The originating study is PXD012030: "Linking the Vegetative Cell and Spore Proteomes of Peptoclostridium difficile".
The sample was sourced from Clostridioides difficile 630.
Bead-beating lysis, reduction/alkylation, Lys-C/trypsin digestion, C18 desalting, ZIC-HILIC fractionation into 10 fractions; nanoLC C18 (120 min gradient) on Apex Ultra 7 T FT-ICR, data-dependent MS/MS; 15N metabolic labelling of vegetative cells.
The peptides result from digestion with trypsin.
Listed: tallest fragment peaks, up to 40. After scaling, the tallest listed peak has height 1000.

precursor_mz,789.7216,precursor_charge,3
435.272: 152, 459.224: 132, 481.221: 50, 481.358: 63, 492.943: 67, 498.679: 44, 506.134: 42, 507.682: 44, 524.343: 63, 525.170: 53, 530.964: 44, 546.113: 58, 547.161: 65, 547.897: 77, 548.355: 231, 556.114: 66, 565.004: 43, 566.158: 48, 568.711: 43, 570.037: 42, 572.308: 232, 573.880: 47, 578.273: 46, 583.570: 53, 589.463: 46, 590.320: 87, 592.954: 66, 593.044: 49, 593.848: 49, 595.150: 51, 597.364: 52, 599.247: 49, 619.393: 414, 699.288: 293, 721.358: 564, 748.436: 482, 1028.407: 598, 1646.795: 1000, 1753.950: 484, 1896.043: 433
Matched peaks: y3 (435.272); b4-H2O (459.224); y4 (548.355); b5-H2O (572.308); b5 (590.320); y5 (619.393); int PLDDEE (699.288); b6 (721.358); y6 (748.436); y14 (1646.795)
Interpretation: EYAILMPLDDEEAEEALIFR, high
PTMs: none
Chemical formula: C106H163N23O36S
Share of listed intensity explained: 55%
Backbone bonds with an ion: 6 of 19
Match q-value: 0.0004
Protein match: UPF0473 protein CD630_12860 (CD630_12860, Q18BF0)
Organism: Clostridioides difficile